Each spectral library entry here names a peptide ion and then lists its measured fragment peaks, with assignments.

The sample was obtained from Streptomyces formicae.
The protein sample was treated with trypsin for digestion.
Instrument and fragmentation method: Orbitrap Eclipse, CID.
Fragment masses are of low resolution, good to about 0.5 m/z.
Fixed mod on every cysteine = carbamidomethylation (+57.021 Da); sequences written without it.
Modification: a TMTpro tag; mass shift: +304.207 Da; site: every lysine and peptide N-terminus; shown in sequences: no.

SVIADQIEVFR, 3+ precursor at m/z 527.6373
peak 175.07 I=603 y1
peak 244.04 I=972
peak 300.16 I=526
peak 302.65 I=981 b3(2+)
peak 315.09 I=568
peak 322.16 I=2413 y2
peak 338.20 I=1429 b4(2+)
peak 395.71 I=2585 b5(2+)
peak 396.32 I=740
peak 421.25 I=2178 y3
peak 445.28 I=493
peak 453.71 I=1365 y7(2+)
peak 459.71 I=4982 b6(2+)
peak 460.30 I=531
peak 480.70 I=922
peak 489.22 I=1723 y8(2+)
peak 489.79 I=468
peak 491.32 I=2113 b2
peak 493.29 I=1096
peak 507.22 I=1002
peak 507.56 I=527
peak 516.25 I=9115 b7(2+)
peak 516.76 I=2929
peak 550.28 I=9999 y4
peak 551.28 I=1404 y4 iso1
peak 580.79 I=2486 b8(2+)
peak 581.30 I=1009
peak 604.41 I=4250 b3
peak 605.42 I=914 b3 iso1
peak 630.35 I=2588 b9(2+)
peak 630.83 I=838
peak 663.41 I=4248 y5
peak 664.35 I=1109 y5 iso1
peak 675.43 I=2693 b4
peak 676.40 I=824 b4 iso1
peak 703.87 I=1227 b10(2+)
peak 790.34 I=1122 b5
peak 791.31 I=659
peak 906.35 I=546 y7
peak 918.46 I=1412 b6
Reliability: 0.99

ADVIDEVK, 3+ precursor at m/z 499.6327
peak 245.06 I=519
peak 340.15 I=324 y3(2+)
peak 352.16 I=460 b4(2+)
peak 397.64 I=438 y4(2+)
peak 409.68 I=496 b5(2+)
peak 425.24 I=413
peak 426.21 I=309
peak 450.33 I=410
peak 450.89 I=494
peak 451.35 I=9999 y1
peak 452.27 I=2654 y1 iso1
peak 453.26 I=362
peak 454.39 I=305
peak 474.21 I=2646 b6(2+)
peak 474.74 I=2323
peak 479.72 I=311
peak 482.22 I=823
peak 483.13 I=492
peak 487.81 I=381
peak 489.71 I=426
peak 490.77 I=894
peak 491.19 I=563 b2
peak 509.73 I=496
peak 511.96 I=770
peak 514.74 I=369 b7-18(2+)
peak 523.74 I=5805 b7(2+)
peak 524.33 I=6430
peak 550.34 I=1326 y2
peak 551.21 I=506 y2 iso1
peak 590.33 I=641 b3
peak 639.53 I=490
peak 652.77 I=330
peak 658.63 I=350
peak 658.96 I=332
peak 675.94 I=410
peak 703.40 I=1042 b4
peak 704.34 I=1113
peak 818.50 I=491 b5
peak 947.45 I=591 b6
peak 948.50 I=774
Reliability: 0.99